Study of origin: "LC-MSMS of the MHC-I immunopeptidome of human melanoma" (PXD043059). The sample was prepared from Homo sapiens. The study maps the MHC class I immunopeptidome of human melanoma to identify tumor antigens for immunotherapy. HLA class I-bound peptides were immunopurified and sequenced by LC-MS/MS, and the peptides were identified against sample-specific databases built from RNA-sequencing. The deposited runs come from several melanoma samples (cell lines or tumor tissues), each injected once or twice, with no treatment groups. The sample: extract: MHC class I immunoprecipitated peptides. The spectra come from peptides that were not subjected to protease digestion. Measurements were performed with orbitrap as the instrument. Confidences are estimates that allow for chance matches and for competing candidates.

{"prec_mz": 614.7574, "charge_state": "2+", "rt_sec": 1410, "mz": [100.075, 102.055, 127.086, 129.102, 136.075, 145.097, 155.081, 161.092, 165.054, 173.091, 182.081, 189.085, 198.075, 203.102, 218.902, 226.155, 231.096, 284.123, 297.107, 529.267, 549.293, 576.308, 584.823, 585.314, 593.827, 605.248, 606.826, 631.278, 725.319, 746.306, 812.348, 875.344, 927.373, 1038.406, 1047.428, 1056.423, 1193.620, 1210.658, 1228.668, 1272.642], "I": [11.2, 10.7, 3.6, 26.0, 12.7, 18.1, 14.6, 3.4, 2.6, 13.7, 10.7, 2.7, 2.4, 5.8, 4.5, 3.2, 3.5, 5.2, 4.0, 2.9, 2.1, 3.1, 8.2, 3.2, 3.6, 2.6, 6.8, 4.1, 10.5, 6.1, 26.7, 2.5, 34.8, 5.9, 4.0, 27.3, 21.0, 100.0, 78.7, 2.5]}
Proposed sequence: ATEDSGRSQDY - confident, 99%
Modifications: none; Theoretical neutral mass: 1227.5004 Da; Intensity explained: 39%; Source protein: Lysine-specific demethylase 4B (KDM4B, O94953); Neutral mass: 1227.500 Da; Residues the ladder does not order: A1-T2, G6-Q9
Ions assigned: 102.055 -> immonium E, 136.075 -> immonium Y, 145.097 -> a2, 155.081 -> b2-H2O, 173.091 -> b2, 182.081 -> y1, 284.123 -> b3-H2O, 297.107 -> y2, 725.319 -> y6, 812.348 -> y7, 927.373 -> y8, 1038.406 -> y9-H2O, 1047.428 -> b10, 1056.423 -> y9